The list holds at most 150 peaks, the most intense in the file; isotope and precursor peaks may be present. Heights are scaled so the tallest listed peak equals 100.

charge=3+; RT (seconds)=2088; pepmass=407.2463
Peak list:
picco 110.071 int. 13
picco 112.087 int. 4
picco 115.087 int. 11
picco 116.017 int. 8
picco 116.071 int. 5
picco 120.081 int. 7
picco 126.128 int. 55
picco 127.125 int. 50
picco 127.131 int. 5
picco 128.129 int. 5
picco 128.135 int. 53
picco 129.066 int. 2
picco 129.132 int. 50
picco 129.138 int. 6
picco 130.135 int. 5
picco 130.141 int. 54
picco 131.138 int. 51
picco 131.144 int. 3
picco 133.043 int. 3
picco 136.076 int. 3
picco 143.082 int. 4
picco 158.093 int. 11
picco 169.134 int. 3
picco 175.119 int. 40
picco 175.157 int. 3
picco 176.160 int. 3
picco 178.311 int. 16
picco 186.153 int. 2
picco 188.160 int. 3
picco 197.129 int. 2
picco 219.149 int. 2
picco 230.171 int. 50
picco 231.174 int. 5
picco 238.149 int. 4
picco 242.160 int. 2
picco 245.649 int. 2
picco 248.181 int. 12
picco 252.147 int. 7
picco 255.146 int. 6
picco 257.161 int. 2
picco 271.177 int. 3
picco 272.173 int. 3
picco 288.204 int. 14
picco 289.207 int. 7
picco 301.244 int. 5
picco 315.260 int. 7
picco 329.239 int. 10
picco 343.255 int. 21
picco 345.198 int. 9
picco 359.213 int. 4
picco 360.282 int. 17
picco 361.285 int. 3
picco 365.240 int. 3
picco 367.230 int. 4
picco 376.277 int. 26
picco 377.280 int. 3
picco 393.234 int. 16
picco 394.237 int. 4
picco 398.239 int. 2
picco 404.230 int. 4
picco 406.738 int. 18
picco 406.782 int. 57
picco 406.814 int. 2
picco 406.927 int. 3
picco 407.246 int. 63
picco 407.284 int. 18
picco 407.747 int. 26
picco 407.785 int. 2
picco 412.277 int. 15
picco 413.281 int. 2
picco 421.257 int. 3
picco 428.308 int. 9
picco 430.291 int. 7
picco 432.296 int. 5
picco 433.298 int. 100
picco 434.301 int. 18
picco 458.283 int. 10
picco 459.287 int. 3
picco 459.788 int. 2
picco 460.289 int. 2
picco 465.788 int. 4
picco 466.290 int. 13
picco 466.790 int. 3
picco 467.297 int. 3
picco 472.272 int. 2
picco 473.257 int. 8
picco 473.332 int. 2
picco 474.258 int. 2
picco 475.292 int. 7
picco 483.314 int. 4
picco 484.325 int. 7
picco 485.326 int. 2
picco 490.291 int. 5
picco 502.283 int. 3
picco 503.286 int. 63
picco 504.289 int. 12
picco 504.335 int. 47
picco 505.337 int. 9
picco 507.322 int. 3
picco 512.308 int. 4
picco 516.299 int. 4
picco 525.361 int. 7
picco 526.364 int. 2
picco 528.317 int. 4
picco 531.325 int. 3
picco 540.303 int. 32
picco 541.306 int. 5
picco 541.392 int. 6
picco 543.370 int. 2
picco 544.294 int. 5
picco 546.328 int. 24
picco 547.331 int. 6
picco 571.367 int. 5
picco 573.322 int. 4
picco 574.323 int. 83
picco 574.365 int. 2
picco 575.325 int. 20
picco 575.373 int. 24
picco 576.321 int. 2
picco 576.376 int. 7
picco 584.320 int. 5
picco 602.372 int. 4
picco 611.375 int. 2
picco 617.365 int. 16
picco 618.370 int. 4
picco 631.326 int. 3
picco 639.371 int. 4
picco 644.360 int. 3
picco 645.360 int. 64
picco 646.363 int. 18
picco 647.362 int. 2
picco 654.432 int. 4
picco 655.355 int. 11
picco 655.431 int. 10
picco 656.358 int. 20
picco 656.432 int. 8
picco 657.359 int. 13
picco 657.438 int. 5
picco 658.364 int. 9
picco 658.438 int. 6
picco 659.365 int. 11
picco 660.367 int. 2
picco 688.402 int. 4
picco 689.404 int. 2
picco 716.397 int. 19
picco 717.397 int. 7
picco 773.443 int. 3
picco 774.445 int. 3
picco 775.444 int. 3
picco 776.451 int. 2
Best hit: [TMT6plex]-LC[Carbamidomethyl]AAAAGK[TMT6plex] - near certain
Modifications: a TMT 6/10/11-plex tag on the N-terminus, carbamidomethylation on C2 and a TMT 6/10/11-plex tag on K8
Monoisotopic mass: 1218.7160 Da
Mass error: +0.9 ppm
Stretches of unproven order: none
Interpreted peaks:
376.277	y1
433.298	y2
504.335	y3
575.373	y4
343.255	b1
503.286	b2
574.323	b3
645.360	b4
716.397	b5
315.260	a1
475.292	a2
546.328	a3
617.365	a4
688.402	a5
407.246	precursor³⁺
115.087	internal AA-CO
129.066	internal AG
143.082	internal AA
133.043	imm. C(cam)
230.171	whole tag
126.128	tag reporter
127.125	tag reporter
127.131	tag reporter
128.129	tag reporter
128.135	tag reporter
129.132	tag reporter
129.138	tag reporter
130.135	tag reporter
130.141	tag reporter
131.138	tag reporter
131.144	tag reporter
231.174	whole tag isotope
377.280	y1 isotope
434.301	y2 isotope
504.289	b2 isotope
505.337	y3 isotope
547.331	a3 isotope
575.325	b3 isotope
576.376	y4 isotope
618.370	a4 isotope
646.363	b4 isotope
647.362	b4 2nd isotope
689.404	a5 isotope
717.397	b5 isotope

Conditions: The sample material stems from Arabidopsis thaliana. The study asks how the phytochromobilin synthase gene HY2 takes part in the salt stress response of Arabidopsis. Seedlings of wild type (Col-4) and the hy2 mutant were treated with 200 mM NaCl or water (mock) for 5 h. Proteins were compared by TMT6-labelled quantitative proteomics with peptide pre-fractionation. Experimental condition: strain: Col-4; material: seedlings; genotype: wild type; medium: half-strength Murashige and Skoog, 1% sucrose, agar; fraction: 5. Proteins were cut into peptides with trypsin. The fragmentation method was HCD, and the measurements were made on Orbitrap Fusion Lumos.